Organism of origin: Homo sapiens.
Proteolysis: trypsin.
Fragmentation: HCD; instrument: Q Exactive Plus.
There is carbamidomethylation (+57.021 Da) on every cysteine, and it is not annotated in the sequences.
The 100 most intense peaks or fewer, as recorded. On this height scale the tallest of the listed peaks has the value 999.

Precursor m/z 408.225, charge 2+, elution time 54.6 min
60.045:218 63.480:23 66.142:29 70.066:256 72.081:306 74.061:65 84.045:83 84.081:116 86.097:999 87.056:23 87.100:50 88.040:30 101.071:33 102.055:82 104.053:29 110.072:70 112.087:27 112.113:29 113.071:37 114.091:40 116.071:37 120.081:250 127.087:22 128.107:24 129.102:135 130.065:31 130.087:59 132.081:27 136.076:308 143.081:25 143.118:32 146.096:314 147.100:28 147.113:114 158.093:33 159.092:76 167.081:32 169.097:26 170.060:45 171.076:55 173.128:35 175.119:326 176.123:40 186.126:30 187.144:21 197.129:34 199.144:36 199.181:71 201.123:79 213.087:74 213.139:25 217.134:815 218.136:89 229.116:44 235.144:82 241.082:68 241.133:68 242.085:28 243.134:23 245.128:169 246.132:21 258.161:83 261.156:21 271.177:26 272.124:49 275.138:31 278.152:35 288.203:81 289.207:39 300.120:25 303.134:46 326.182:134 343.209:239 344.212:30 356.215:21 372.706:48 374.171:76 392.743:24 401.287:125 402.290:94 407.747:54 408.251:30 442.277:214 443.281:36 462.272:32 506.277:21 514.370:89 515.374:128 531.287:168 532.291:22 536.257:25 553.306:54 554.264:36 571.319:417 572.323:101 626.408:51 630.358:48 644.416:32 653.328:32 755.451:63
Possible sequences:
1. [Delta:H(2)C(2)]-AFEVPAR 0.75
Assigned peaks: {"175.119": "y1", "343.209": "y3", "442.277": "y4", "571.319": "y5", "245.128": "b2", "374.171": "b3", "158.093": "y1-NH3", "326.182": "y3-NH3", "553.306": "y5-H2O", "217.134": "a2", "70.066": "immonium P", "72.081": "immonium V", "84.045": "immonium E-H2O", "102.055": "immonium E", "112.087": "immonium R-NH3", "120.081": "immonium F", "176.123": "y1 13C", "218.136": "a2 13C", "246.132": "b2 13C", "344.212": "y3 13C", "443.281": "y4 13C", "572.323": "y5 13C"}